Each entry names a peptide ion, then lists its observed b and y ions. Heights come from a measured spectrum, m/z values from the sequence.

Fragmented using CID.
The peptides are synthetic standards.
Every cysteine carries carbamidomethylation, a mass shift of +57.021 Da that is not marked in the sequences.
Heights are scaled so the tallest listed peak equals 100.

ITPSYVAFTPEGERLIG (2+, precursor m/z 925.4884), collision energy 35
458.3085 2 = y4
562.2871 1 = b5
644.3726 4 = y6
661.3555 7 = b6
732.3926 8 = b7
773.4152 2 = y7
774.8883 2 = b14 2+
818.4225 100 = y15 2+
831.4303 12 = b15 2+
868.9464 3 = y16 2+
870.4680 38 = y8
879.4611 27 = b8
887.9724 34 = b16 2+
971.5156 28 = y9
980.5088 8 = b9
1118.5841 18 = y10
1189.6212 22 = y11
1206.6041 2 = b11
1288.6896 9 = y12
1392.6682 2 = b13
1451.7529 2 = y13
1548.7693 1 = b14
1635.8376 3 = y15

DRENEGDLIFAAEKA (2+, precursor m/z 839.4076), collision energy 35
272.1353 2 = b2
347.1925 5 = y3
401.1779 3 = b3
418.2296 11 = y4
465.2016 3 = b8 2+
489.2667 14 = y5
515.2208 3 = b4
517.7795 1 = y10 2+
521.7437 4 = b9 2+
595.2778 10 = b10 2+
630.7964 10 = b11 2+
636.3351 32 = y6
644.2634 16 = b5
666.3149 4 = b12 2+
701.2849 7 = b6
730.8362 1 = b13 2+
749.4192 8 = y7
781.8941 95 = y14 2+
794.8837 3 = b14 2+
816.3118 48 = b7
862.5033 35 = y8
929.3959 34 = b8
977.5302 2 = y9
1034.5516 14 = y10
1042.4800 100 = b9
1163.5942 2 = y11
1189.5483 50 = b10
1260.5854 48 = b11
1277.6372 4 = y12
1331.6227 54 = b12
1406.6798 3 = y13
1460.6652 91 = b13

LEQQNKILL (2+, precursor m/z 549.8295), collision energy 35
243.1339 4 = b2
243.6861 1 = y4 2+
245.1860 21 = y2
358.2700 1 = y3
371.1925 5 = b3
427.7402 21 = b7 2+
428.7662 13 = y7 2+
484.2822 100 = b8 2+
486.3650 3 = y4
493.2875 10 = y8 2+
499.2511 5 = b4
600.4079 2 = y5
613.2940 3 = b5
728.4665 3 = y6
741.3890 8 = b6
854.4730 53 = b7
856.5251 5 = y7
967.5571 13 = b8

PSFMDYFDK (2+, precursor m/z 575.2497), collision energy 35
185.0921 11 = b2
262.1397 13 = y2
332.1605 13 = b3
409.2082 12 = y3
463.2010 6 = b4
483.2073 3 = y7 2+
526.7233 2 = y8 2+
687.2985 36 = y5
741.2913 7 = b6
818.3389 50 = y6
888.3597 4 = b7
965.4073 100 = y7
1003.3866 18 = b8
1052.4393 64 = y8

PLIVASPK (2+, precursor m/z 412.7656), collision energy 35
147.1128 1 = y1
211.1441 40 = b2
244.1656 4 = y2
251.1552 2 = y5 2+
324.2282 14 = b3
331.1976 5 = y3
364.2393 2 = y7 2+
402.2347 9 = y4
423.2966 3 = b4
494.3337 3 = b5
501.3031 36 = y5
581.3657 4 = b6
614.3872 100 = y6
727.4713 14 = y7

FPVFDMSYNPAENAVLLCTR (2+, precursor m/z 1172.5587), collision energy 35
436.1973 21 = y3
491.2653 1 = b4
549.2814 24 = y4
606.2922 8 = b5
662.3654 46 = y5
737.3327 6 = b6
761.4338 16 = y6
824.3647 6 = b7
832.4709 14 = y7
946.5139 22 = y8
987.4280 7 = b8
1000.9639 6 = y17 2+
1050.4980 1 = y18 2+
1075.5564 13 = y9
1099.0244 2 = y19 2+
1101.4709 26 = b9
1146.5936 9 = y10
1243.6464 100 = y11
1269.5609 2 = b11
1357.6892 50 = y12
1398.6035 6 = b12
1512.6464 4 = b13
1520.7526 28 = y13
1583.6835 6 = b14
1607.7847 28 = y14
1682.7520 19 = b15
1738.8251 16 = y15
1795.8359 15 = b16
1853.8521 10 = y16
1908.9200 14 = b17

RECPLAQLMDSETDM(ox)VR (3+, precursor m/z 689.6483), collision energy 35
211.1150 1 = y3 2+
223.5945 3 = b3 2+
272.1208 5 = b4 2+
274.1874 12 = y2
286.1510 3 = b2
319.1523 3 = y5 2+
328.6629 10 = b5 2+
364.1814 12 = b6 2+
383.6736 3 = y6 2+
421.2228 14 = y3
427.1896 8 = y7 2+
428.2107 12 = b7 2+
446.1816 14 = b3
484.7527 95 = b8 2+
536.2497 45 = y4
543.2344 16 = b4
550.2730 82 = b9 2+
606.7654 12 = y10 2+
607.7864 34 = b10 2+
637.2974 69 = y5
651.3025 62 = b11 2+
656.3185 22 = b5
670.7947 77 = y11 2+
706.3132 5 = y12 2+
715.8238 40 = b12 2+
727.3556 14 = b6
766.3400 73 = y6
811.3817 8 = y14 2+
823.8611 11 = b14 2+
853.3720 33 = y7
855.4141 44 = b7
891.3970 4 = y15 2+
897.3788 47 = b15 2+
946.9130 100 = b16 2+
955.9183 3 = y16 2+
968.3989 85 = y8
1099.4395 32 = y9
1212.5236 4 = y10
1214.5657 10 = b10

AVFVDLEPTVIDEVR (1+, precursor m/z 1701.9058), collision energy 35
730.4094 1 = y6
774.4033 2 = b7
928.5098 52 = y8
1057.5524 2 = y9
1170.6365 100 = y10
1285.6635 4 = y11
1384.7318 2 = y12
1531.8003 3 = y13